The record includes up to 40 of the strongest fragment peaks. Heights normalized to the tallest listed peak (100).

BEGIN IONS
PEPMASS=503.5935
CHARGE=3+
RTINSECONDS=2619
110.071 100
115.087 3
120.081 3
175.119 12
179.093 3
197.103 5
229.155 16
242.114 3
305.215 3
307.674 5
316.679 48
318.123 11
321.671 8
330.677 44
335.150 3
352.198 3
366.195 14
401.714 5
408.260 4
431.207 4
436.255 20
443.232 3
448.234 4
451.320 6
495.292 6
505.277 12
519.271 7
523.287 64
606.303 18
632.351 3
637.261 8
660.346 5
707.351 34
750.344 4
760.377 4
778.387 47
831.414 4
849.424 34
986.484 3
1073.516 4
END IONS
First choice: [+304.2071]-MSHAATSALC[+57.0215]R 0.99
Molecular formula: C55[13C]7H106N18[15N]2O19S2; Calculated mass: 1507.7560 Da; Precursor mass error: +1.8 ppm; Explained intensity: 82%; From protein: Disco-interacting protein 2 homolog A (Dip2a, Q8BWT5); Position in protein: 1119-1129; Taxon: Mus musculus
Peak annotations:
175.119  y1 +R
335.150  y2 +C[+57.0215]
448.234  y3 +L
519.271  y4 +A
606.303  y5 +S
707.351  y6 +T
778.387  y7 +A
849.424  y8 +A
986.484  y9 +H
1073.516  y10 +S
436.255  b1 +[+304.2071]-M
523.287  b2 +S
660.346  b3 +H
330.677  b3(2+)
366.195  b4(2+) +A
401.714  b5(2+) +A
318.123  y2-NH3
431.207  y3-NH3
760.377  y7-H2O
831.414  y8-H2O
505.277  b2-H2O
321.671  b3-H2O(2+)
443.232  b6-H2O(2+)
408.260  a1
495.292  a2
632.351  a3
110.071  imm(H)
305.215  cleaved tag

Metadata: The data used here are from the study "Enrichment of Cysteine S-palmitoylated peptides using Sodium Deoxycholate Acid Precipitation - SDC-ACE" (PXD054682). Species in the dataset: Acyrthosiphon pisum and Mus musculus. Experimental condition: material: tissue membrane protein fraction (pooled TMT mix of six tissues); tmt channels: kidney, heart, brain, liver, brown adipose tissue, white adipose tissue (2 replicates each), tissue mixture; extract: SDC-ACE enriched de-palmitoylated peptides; method: TMTpro labelling, high pH RP fractionation, Orbitrap Exploris 480, HCD; fraction: high pH fraction 05. Proteins were proteolysed with trypsin. Ion dissociation was performed by HCD.